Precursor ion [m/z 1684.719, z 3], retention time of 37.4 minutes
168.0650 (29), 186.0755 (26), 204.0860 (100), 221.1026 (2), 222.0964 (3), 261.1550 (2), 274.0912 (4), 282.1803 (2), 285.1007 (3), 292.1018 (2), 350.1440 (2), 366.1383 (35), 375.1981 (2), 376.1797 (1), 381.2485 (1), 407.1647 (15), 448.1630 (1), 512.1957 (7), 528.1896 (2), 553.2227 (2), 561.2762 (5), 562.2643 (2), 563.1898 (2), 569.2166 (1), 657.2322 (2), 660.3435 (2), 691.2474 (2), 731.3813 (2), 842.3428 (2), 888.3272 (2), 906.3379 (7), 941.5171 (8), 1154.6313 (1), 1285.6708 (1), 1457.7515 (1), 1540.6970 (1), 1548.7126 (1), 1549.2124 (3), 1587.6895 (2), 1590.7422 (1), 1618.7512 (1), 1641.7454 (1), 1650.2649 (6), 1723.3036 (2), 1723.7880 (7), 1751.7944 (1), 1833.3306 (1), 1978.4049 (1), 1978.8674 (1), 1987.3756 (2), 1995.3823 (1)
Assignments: HexNAc-2H2O 168.0650, HexNAc-H2O 186.0755, HexNAc 204.0860, b2-64 221.1026, y3 261.1550, internal PIA 282.1803, b2 285.1007, HexHexNAc 366.1383, y4 375.1981, internal VPIA 381.2485, b3 448.1630, HexHexNAcFuc 512.1957, Hex2HexNAc 528.1896, y5 561.2762, b4 563.1898, y6 660.3435, b5 691.2474, y7 731.3813, b7-64 842.3428, b7-18 888.3272, b7 906.3379, y9 941.5171, y11 1154.6313, y12 1285.6708, y14 1457.7515, Y0(2+) 1548.7126, Y0(2+) isotope 1549.2124, Y1(2+) 1650.2649, Y2(2+) 1751.7944
Peptide matches:
- M(ox)HYDQSQPPYYNVTAMNVPIAVWNGGK, glycosylated (about 1956 Da of glycan, composition uncertain)	90%
Observed mass: 5051.135 Da

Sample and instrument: Peptides were generated by digestion with trypsin. Fragment ions were generated by HCD.